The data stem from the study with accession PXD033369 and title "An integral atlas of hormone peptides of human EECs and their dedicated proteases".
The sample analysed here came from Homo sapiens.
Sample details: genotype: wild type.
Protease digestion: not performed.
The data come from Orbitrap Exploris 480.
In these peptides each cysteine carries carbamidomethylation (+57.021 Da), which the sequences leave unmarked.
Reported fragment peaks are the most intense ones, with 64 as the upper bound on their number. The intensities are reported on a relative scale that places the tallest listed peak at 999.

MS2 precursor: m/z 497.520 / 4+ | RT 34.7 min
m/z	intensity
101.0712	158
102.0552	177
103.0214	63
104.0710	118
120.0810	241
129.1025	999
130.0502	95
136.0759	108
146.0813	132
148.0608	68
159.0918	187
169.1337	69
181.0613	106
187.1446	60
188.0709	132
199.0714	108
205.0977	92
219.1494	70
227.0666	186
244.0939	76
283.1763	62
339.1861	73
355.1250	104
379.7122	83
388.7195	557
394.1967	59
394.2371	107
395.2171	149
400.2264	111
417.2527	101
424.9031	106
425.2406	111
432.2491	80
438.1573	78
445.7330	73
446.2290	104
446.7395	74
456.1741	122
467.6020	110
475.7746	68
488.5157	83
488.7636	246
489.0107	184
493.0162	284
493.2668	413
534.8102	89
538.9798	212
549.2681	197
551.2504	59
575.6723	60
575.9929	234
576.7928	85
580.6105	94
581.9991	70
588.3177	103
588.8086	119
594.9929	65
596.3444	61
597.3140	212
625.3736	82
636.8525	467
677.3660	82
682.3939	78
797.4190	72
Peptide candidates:
* EDQTLKPGKVDVKTDKW, 99%
Formula: C88H143N23O29
Explained intensity: 47%
Cleavages seen: 8 of 16
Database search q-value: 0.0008
Precursor neutral mass: 1986.051 Da
Order taken from the database: E1-Q3, T4-L5, P7-V10, T14-K16
Identified fragments: Q immonium at 101.07, a1 at 102.06, W immonium at 159.09, y1 at 205.10, b2-H2O at 227.07, internal-DQ at 244.09, internal-KPG at 283.18, y5^2+ at 339.19, b3-H2O at 355.13, y6-H2O^2+ at 379.71, y6^2+ at 388.72, y11^3+ at 424.90, y11^3+ isotope at 425.24, y7^2+ at 446.23, b4-H2O at 456.17, y12^3+ at 467.60, precursor-H2O^4+ at 493.02, precursor-NH3^4+ at 493.27, y14^3+ at 538.98, y4 at 549.27, b16^3+ at 594.99, internal-PGKVDV at 596.34, b11-H2O^2+ at 597.31, y11^2+ at 636.85, y5 at 677.37